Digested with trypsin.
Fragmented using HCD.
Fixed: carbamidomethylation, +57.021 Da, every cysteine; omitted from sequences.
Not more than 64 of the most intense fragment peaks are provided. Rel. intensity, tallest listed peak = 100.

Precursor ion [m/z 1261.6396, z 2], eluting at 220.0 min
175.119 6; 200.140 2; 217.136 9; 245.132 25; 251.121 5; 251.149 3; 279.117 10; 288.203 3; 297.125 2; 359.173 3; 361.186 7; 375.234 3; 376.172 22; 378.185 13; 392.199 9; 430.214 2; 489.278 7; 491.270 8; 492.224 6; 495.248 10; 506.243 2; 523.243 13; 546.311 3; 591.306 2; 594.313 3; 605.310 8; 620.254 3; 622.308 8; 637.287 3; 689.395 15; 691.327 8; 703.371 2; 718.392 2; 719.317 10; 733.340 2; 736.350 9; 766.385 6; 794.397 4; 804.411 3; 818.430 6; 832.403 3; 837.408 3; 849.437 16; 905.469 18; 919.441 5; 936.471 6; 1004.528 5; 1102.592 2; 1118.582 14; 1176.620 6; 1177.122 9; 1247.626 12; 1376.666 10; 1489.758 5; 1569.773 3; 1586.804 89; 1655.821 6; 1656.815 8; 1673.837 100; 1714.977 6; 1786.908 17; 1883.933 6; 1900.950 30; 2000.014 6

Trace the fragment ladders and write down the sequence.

The precursor is at m/z 1261.6396, its charge is 2+, and its neutral mass is 2521.265 Da.

y fragments, read from the C-terminus, starting with one water and one proton (19.018):
y1 175.119: +156.101 = R
y2 288.203: +113.084 = L/I
y3 375.234: +87.031 = S
y4 489.278: +114.044 = N
y6 689.395: +200.117 = a gap that may be L/I + S, or T + V (this step gives no order)
y7 818.430: +129.035 = E
y8 905.469: +87.039 = S
y9 1004.528: +99.059 = V
y10 1118.582: +114.054 = N
y11 1247.626: +129.044 = E
y12 1376.666: +129.040 = E
y13 1489.758: +113.092 = L/I
y14 1586.804: +97.046 = P
y15 1673.837: +87.033 = S
y16 1786.908: +113.071 = L/I
y17 1900.950: +114.042 = N
y18 2000.014: +99.064 = V
Last y ion to MH+: 522.26 = a gap (residues unknown)

b ladder, read from the N-terminal end, beginning with a proton (1.007):
b2 245.132: +244.125 = a gap that may be F + P, or L/I + M (this step gives no order)
b3 376.172: +131.040 = M
b4 523.243: +147.071 = F
b5 622.308: +99.065 = V
b6 736.350: +114.042 = N
b7 849.437: +113.087 = L/I
b8 936.471: +87.034 = S

Combined: <gap 244.125>MFVNLSPLEENVSE<gap 200.117>NSLR. These steps give only the mass of each gap. Any L could be I.

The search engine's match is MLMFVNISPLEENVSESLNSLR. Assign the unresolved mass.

244.125 Da is ML, whose residues add up to 244.125.
200.117 Da is SL, whose residues add up to 200.116.
The whole peptide comes to 2521.256 Da, against 2521.265 measured.

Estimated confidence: high, 99%
Fragment matches:
y(15)	1673.84
y(14)	1586.80
y(17)	1900.95
b(2)	245.13
b(3)	376.17
y(8)	905.47
y(16)	1786.91
b(7)	849.44
y(6)	689.40
y(10)	1118.58
b(4)	523.24
int MFV	378.19
y(11)	1247.63
int MF	279.12
a(4)	495.25
b(6)-17	719.32
y(12)	1376.67
a(2)	217.14
int LMF	392.20
b(6)	736.35
b(5)	622.31
y(15)-17	1656.82
int LMFV	491.27
int FVN	361.19
y(4)	489.28
y(7)	818.43
y(17)-17	1883.93
y(18)	2000.01
int MFVN	492.22
y(15)-18	1655.82
b(8)	936.47
y(1)	175.12
b(8)-17	919.44
y(13)	1489.76
y(9)	1004.53
int MF-28	251.12
y(14)-17	1569.77
y(2)	288.20
a(5)	594.31
b(7)-17	832.40
y(3)	375.23